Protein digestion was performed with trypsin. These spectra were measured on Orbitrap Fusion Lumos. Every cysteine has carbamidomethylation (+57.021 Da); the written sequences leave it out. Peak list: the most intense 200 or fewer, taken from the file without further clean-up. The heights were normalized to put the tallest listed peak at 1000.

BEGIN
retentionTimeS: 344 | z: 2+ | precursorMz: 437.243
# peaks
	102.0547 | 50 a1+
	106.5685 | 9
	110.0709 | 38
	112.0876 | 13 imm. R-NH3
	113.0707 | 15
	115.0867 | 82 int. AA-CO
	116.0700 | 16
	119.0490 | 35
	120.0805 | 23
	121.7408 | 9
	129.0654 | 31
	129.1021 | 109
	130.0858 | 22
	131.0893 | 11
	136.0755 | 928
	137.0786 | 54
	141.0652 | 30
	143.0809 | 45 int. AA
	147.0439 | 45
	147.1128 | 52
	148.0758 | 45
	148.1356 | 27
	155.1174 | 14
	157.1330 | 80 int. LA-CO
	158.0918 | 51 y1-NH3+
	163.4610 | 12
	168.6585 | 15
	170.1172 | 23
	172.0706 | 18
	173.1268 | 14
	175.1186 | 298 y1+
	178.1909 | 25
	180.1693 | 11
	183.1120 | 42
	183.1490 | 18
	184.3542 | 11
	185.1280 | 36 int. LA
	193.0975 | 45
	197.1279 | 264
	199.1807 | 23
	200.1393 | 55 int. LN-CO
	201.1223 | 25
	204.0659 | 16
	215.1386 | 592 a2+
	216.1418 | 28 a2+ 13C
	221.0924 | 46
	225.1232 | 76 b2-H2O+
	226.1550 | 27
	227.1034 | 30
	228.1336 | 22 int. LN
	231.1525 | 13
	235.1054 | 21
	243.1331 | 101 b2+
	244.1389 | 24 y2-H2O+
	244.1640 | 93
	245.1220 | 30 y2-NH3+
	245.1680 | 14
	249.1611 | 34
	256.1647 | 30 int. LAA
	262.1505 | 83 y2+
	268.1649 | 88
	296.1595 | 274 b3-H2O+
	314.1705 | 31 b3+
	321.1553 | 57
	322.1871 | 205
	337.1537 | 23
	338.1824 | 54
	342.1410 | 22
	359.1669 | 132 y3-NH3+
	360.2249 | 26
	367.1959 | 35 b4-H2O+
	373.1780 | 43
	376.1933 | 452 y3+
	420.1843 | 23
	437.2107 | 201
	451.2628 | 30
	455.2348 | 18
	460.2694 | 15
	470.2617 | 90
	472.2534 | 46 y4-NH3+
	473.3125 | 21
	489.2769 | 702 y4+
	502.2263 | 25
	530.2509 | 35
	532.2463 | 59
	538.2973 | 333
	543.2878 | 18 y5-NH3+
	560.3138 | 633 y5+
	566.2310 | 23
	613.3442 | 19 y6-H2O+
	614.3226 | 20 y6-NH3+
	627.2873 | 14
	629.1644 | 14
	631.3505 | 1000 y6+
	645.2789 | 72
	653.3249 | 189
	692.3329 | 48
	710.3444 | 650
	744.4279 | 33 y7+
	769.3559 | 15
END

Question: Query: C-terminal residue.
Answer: The residue is arginine (R).

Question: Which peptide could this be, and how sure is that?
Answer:
1. ELAALNSR 99%